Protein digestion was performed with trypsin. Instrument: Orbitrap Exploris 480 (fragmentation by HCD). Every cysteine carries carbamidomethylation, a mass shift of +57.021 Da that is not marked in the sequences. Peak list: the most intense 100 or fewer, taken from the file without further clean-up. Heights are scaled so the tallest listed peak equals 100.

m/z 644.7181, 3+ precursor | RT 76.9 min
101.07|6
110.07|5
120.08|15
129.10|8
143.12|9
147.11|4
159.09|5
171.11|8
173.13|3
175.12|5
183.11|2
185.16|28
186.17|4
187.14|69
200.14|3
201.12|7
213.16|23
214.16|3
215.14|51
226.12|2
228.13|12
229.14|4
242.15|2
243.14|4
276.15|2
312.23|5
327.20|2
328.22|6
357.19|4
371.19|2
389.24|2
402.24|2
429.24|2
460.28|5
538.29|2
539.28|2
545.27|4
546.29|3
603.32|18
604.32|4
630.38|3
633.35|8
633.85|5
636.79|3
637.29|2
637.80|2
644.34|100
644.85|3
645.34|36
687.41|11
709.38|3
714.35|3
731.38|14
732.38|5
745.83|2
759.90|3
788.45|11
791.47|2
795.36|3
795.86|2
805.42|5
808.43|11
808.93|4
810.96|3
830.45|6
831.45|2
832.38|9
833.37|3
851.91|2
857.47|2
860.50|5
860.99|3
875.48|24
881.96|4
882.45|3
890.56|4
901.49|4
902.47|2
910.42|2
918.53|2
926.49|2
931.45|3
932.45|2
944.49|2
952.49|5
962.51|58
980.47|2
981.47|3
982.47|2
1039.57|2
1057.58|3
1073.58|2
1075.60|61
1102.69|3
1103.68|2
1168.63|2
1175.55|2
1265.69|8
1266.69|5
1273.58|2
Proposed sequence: VIVLNKPPGLAVQGGSGVAR
Reliability: fair
Other possibilities: VIVLNKPPGIAVQGGSGVAR (speculative)
Ion assignments (best match): Imm-Q 101.07, y1 175.12, a2 185.16, a2 isotope 186.17, b2 213.16, b2 isotope 214.16, int(GVA) 228.13, int(GVA) isotope 229.14, int(GLA) 242.15, b3 312.23, int(VLN) 327.20, y8-H2O^2+ 357.19, y4 402.24, y6 546.29, y7 603.32, y7 isotope 604.32, y14^2+ 633.35, y14^2+ isotope 633.85, y8-NH3 714.35, y8 731.38, y8 isotope 732.38, y17^2+ 810.96, y9 830.45, y18^2+ 860.50, y10 901.49, b11 1102.69, b11 isotope 1103.68, y13 1168.63, y14 1265.69, y14 isotope 1266.69
Likely also present: TIISSTGGIALEK (2+, m/z 645.37): y1 147.11, b2 215.14, y2 276.15, b3 328.22, y3 389.24, y4 460.28, y6 630.38, y7 687.41, y8 788.45, y9 875.48, y10 962.51, y11 1075.60